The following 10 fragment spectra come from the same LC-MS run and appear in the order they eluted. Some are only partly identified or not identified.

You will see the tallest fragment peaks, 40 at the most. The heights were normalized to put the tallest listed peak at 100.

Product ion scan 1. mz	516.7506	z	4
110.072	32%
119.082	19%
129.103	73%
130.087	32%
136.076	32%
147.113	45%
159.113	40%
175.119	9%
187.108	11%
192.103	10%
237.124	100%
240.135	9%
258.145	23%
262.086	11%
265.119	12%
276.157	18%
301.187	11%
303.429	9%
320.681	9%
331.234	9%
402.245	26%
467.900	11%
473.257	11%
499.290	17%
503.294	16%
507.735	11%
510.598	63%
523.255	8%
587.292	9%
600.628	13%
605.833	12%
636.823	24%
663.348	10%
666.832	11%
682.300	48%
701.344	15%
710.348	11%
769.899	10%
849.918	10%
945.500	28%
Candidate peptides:
1. TYTC[+57.0215]NVDHKPSNTK[+57.0215]VDK: 0.35
2. none of these: 0.65
Ions assigned: imm H = 110.072; y1-H2O = 129.103; y1-NH3 = 130.087; imm Y = 136.076; y1 = 147.113; a2 = 237.124; b2 = 265.119; y8^2+ = 473.257; y15^3+ = 600.628; y10^2+ = 605.833; y11^2+ = 663.348; y13^2+ = 769.899; y14^2+ = 849.918; y8 = 945.500

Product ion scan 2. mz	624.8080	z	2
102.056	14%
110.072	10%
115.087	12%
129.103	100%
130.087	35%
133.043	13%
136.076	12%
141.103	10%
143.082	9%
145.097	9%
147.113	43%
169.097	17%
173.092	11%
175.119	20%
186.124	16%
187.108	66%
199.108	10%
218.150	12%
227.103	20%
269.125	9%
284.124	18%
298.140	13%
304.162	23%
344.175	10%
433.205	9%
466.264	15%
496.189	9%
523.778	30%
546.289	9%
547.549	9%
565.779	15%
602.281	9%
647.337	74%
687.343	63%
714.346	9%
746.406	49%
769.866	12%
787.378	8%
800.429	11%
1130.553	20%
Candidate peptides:
1. SDDK[+57.0215]VTLEER: 0.75
2. none of these: 0.25
Ions assigned: imm E = 102.056; y1 = 175.119; y2 = 304.162; y3 = 433.205; y7^2+ = 466.264; y8^2+ = 523.778; y4 = 546.289; b5 = 602.281; y5 = 647.337; y6 = 746.406

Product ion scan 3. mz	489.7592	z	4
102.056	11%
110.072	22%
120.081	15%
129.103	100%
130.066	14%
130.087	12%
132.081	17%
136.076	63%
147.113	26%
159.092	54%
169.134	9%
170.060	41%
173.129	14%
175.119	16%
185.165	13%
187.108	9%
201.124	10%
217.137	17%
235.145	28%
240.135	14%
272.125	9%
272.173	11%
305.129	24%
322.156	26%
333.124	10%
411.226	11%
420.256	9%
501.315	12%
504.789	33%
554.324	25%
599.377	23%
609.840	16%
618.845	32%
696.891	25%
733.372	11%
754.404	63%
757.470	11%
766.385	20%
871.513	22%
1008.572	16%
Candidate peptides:
1. WYVDGVEVHNAK[+57.0215]TKPR: 0.70
2. none of these: 0.30
Ions assigned: imm E = 102.056; imm H = 110.072; imm Y = 136.076; imm W = 159.092; y1 = 175.119; VDG internal = 272.125; y2 = 272.173; a2 = 322.156; y4 = 501.315; y8^2+ = 504.789; y9^2+ = 554.324; y10-H2O^2+ = 609.840; y10^2+ = 618.845; y12^2+ = 696.891; y13^2+ = 754.404; y6 = 757.470; y7 = 871.513; y8 = 1008.572

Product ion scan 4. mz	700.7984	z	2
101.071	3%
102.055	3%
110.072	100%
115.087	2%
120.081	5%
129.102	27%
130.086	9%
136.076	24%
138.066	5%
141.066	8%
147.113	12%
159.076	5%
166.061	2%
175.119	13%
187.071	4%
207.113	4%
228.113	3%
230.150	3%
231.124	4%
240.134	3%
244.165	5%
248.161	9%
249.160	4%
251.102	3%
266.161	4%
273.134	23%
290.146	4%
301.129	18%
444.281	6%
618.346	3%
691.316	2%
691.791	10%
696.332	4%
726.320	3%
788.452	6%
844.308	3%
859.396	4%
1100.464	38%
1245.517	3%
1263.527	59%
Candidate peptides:
1. HYD[-18.0106]GSYSTFGER: 0.25
2. HYDGS[-18.0106]YSTFGER: 0.15
3. none of these: 0.60
Ions assigned under the best match: imm E = 102.055; imm H = 110.072; imm F = 120.081; imm Y = 136.076; GE-CO internal = 159.076; y1 = 175.119; GE internal = 187.071; SY internal = 251.102; a2 = 273.134; b2 = 301.129; prec-H2O^2+ = 691.791; y6 = 696.332; y7 = 859.396; y10 = 1100.464; y11-H2O = 1245.517; y11 = 1263.527

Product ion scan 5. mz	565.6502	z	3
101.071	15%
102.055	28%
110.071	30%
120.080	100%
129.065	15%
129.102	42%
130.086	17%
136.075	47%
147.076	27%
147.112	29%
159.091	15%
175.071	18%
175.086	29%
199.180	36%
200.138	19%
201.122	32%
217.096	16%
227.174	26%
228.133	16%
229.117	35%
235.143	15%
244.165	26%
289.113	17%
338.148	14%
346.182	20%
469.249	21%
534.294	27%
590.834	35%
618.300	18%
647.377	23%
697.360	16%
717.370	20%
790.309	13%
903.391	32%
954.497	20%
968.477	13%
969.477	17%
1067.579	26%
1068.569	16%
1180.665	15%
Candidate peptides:
1. SSNLIILEEHLK[+57.0215]NK: 0.50
2. SSNLIILEEH[+57.0215]LKNK: 0.15
3. none of these: 0.35
Ions assigned under the best match: imm E = 102.055; imm H = 110.071; y1-H2O = 129.102; y1-NH3 = 130.086; a2 = 147.076; y1 = 147.112; b2 = 175.071; b3 = 289.113; y8^2+ = 534.294; y9^2+ = 590.834; y10^2+ = 647.377; y7 = 954.497; y8 = 1067.579; y9 = 1180.665

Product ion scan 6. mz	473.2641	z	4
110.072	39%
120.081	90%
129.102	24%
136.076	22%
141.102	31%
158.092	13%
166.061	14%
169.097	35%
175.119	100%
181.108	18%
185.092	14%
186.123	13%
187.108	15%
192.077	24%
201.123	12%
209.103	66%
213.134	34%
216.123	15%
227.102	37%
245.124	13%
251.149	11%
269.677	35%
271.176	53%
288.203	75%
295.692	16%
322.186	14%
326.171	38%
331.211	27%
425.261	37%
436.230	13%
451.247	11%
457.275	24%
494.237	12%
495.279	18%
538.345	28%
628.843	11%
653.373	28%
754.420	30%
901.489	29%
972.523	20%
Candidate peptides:
1. AHLNIK[+57.0215]SPAFTDLHLR: 0.70
2. none of these: 0.30
Ions assigned: imm H = 110.072; imm F = 120.081; PA-CO internal = 141.102; y1-NH3 = 158.092; PA internal = 169.097; y1 = 175.119; a2 = 181.108; SP internal = 185.092; b2 = 209.103; y3^2+ = 213.134; HL internal = 251.149; y4^2+ = 269.677; y2-NH3 = 271.176; y2 = 288.203; b3 = 322.186; y3 = 425.261; b4 = 436.230; y7^2+ = 451.247; b9^2+ = 495.279; y4 = 538.345; y5 = 653.373; y6 = 754.420; y7 = 901.489; y8 = 972.523

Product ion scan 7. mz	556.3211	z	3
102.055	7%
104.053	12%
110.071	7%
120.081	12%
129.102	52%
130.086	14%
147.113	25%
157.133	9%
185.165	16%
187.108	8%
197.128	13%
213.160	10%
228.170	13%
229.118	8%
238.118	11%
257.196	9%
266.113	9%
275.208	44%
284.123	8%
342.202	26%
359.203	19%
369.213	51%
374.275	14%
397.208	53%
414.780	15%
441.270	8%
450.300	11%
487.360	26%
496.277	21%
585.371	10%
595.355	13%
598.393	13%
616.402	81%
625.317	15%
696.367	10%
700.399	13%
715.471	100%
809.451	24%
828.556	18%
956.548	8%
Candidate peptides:
1. QLEQVIAK[+57.0215]DLLPSR: 0.35
2. none of these: 0.65
Ions assigned: imm E = 102.055; y3 = 359.203; y5 = 585.371; y6 = 700.399; y8 = 956.548

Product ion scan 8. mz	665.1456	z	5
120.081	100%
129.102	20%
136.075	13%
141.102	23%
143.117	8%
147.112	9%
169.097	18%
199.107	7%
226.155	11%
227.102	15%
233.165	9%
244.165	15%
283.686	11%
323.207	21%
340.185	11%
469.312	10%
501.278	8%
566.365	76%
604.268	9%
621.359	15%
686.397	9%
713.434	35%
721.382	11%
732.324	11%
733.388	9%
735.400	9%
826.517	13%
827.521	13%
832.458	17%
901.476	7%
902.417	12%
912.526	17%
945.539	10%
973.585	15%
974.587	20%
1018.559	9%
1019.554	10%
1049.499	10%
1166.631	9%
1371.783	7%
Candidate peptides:
1. SC[+57.0215]DTPPPC[+57.0215]PRC[+57.0215]PAPELLGGPSVFLFPPKPK at M+3: 0.60
2. none of these: 0.40
Ions assigned: imm F = 120.081; y1-H2O = 129.102; PA-CO internal = 141.102; y1 = 147.112; PA internal = 169.097; TP internal = 199.107; y2-H2O = 226.155; PE internal = 227.102; y2 = 244.165; y5^2+ = 283.686; PPK internal = 323.207; PEL internal = 340.185; y4 = 469.312; y5 = 566.365; PAPELL internal = 621.359; y6 = 713.434; y7 = 826.517; y7 isotope = 827.521; y8 = 973.585; y8 isotope = 974.587

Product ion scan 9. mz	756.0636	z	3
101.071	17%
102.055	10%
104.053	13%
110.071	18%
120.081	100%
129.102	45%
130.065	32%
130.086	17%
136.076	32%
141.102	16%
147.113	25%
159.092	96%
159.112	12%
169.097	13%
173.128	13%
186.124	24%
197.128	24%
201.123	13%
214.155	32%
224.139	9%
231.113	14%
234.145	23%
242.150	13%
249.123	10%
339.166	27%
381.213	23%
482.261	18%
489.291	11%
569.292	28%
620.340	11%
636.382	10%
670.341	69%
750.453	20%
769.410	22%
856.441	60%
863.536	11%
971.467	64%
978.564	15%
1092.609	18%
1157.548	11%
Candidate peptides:
1. QLNLK[+57.0215]LLDNWDSVTSTFSK: 0.75
2. none of these: 0.25
Ions assigned: a1 = 101.071; imm F = 120.081; y1-H2O = 129.102; y1-NH3 = 130.086; y1 = 147.113; imm W = 159.092; VT-CO internal = 173.128; VT internal = 201.123; a2 = 214.155; b2-H2O = 224.139; TF-H2O internal = 231.113; y2 = 234.145; b2 = 242.150; TF internal = 249.123; b3-NH3 = 339.166; y3 = 381.213; y4 = 482.261; b8-H2O^2+ = 489.291; y5 = 569.292; b5-H2O = 636.382; y6 = 670.341; b6-NH3 = 750.453; y7 = 769.410; y8 = 856.441; b7-NH3 = 863.536; y9 = 971.467; b8-NH3 = 978.564; b9-NH3 = 1092.609; y10 = 1157.548

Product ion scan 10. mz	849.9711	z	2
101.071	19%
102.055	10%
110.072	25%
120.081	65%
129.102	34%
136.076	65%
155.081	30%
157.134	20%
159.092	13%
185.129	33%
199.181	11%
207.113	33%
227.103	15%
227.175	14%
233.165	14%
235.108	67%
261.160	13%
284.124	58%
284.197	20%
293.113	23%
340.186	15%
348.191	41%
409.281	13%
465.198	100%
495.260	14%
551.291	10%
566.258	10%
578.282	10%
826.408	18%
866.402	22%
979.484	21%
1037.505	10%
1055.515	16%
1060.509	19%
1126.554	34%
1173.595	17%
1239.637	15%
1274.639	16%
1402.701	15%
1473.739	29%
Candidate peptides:
1. LLLQQVSLPELPGEY: 0.60
2. none of these: 0.40
Ions assigned: imm Q = 101.071; imm E = 102.055; imm Y = 136.076; a2 = 199.181; b2 = 227.175; PGE internal = 284.124; y2-H2O = 293.113; LPE internal = 340.186; y4 = 465.198; y5 = 578.282

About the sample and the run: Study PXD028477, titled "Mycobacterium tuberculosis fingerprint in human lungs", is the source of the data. Species listed for the study: Homo sapiens and Mycobacterium tuberculosis H37Rv. The protease used was trypsin. Which instrument? Q Exactive HF-X.